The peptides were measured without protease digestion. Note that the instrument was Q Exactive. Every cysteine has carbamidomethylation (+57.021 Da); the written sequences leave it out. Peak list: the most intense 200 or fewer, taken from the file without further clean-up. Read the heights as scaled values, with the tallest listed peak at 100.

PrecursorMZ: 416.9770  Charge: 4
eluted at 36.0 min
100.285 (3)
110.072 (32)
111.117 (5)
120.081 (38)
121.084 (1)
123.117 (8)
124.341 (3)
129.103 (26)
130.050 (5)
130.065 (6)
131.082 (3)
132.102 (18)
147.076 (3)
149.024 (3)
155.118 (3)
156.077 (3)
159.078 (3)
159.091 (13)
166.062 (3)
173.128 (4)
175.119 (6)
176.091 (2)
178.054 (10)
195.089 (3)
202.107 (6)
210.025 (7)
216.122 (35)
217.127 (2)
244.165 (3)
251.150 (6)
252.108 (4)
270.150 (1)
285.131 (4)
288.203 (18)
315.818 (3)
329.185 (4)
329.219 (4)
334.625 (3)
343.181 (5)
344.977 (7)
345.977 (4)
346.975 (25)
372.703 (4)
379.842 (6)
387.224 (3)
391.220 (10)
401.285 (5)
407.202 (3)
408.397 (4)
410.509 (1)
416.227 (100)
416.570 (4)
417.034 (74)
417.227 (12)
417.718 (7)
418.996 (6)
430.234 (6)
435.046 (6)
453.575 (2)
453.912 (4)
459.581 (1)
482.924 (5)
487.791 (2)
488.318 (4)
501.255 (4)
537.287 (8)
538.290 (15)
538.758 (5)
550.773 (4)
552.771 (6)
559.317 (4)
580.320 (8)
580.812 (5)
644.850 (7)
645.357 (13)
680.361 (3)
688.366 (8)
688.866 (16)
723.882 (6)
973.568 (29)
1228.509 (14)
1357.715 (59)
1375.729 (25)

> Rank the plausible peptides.
SKITHRIHWESASL [very strong, 98%]

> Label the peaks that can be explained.
110.072  imm(H)
132.102  y1
159.091  imm(W)
329.219  b3
387.224  b9+++
430.234  b10+++
482.924  b12+++
580.320  b9++
644.850  b10++
688.366  b11++
723.882  b12++
973.568  b8
1357.715  b11-H2O
1375.729  b11